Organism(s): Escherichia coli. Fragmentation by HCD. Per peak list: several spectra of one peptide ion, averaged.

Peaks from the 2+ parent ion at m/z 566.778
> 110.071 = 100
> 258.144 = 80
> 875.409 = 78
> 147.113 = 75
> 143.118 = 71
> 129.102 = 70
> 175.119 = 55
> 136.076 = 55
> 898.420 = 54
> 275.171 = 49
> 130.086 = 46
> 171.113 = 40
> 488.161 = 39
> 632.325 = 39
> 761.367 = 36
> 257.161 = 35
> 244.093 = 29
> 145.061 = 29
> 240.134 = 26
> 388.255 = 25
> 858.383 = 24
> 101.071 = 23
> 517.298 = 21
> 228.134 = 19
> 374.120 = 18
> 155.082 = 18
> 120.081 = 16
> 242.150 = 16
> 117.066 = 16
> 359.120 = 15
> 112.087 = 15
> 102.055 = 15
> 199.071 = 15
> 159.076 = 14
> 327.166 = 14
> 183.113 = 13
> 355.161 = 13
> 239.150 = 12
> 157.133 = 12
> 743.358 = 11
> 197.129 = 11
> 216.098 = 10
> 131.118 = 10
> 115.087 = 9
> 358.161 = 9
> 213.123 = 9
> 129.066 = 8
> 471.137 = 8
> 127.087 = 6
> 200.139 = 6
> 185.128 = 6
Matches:
1) SGLNEDEIQK (confidence 0.99)
Chemical formula: C46H77N13O20; Bonds covered: 8 of 9; From protein: Chaperone protein DnaK (dnaK, P0A6Y8); Location: 505-514; Protein's organism: Escherichia coli; Residues whose order the peaks leave open: S1-G2
Identified fragments: {"y_1": 147.113, "y_2": 275.171, "y_3": 388.255, "y_4": 517.298, "y_5": 632.325, "y_6": 761.367, "y_7": 875.409, "b_2": 145.061, "b_3": 258.144, "b_8": 858.383, "y_1-H2O": 129.102, "y_1-NH3": 130.086, "y_2-H2O": 257.161, "y_6-H2O": 743.358, "b_3-H2O": 240.134, "b_4-NH3": 355.161, "a_2": 117.066, "DEI internal": 358.161, "NED internal": 359.120, "EDE internal": 374.120, "NEDE internal": 488.161, "immonium Q": 101.071, "immonium E": 102.055}